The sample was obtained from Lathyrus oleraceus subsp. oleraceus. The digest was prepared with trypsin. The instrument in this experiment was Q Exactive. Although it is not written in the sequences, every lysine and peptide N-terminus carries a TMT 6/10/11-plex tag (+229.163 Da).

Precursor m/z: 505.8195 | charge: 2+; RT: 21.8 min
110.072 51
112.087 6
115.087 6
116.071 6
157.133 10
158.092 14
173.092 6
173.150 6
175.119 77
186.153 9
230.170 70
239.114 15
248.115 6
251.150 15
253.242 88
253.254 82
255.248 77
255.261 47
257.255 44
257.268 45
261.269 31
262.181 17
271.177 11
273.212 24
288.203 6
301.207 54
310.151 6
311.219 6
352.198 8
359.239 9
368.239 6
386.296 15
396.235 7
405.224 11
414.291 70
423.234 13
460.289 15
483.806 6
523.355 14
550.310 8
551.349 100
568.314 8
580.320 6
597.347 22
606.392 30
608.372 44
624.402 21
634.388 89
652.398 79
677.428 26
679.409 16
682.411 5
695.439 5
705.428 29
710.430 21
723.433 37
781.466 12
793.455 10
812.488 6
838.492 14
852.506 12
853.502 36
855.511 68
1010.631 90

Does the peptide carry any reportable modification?
No modifications to list.

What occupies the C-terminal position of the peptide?
Arginine (R)

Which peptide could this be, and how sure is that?
ALHTAIR
Certainty: 99%

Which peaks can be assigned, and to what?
{"175.119": "y1", "288.203": "y2", "359.239": "y3", "460.289": "y4", "597.347": "y5", "710.430": "y6", "301.207": "b1", "414.291": "b2", "551.349": "b3", "652.398": "b4", "723.433": "b5", "158.092": "y1-NH3", "271.177": "y2-NH3", "580.320": "y5-NH3", "634.388": "b4-H2O", "705.428": "b5-H2O", "273.212": "a1", "386.296": "a2", "523.355": "a3", "624.402": "a4", "695.439": "a5", "1010.631": "p", "173.092": "internal-TA", "239.114": "internal-HT", "251.150": "internal-LH", "310.151": "internal-HTA", "352.198": "internal-LHT", "423.234": "internal-LHTA", "110.072": "immonium H", "112.087": "immonium R-NH3", "230.170": "intact tag"}

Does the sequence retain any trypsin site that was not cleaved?
Missed cleavages: none.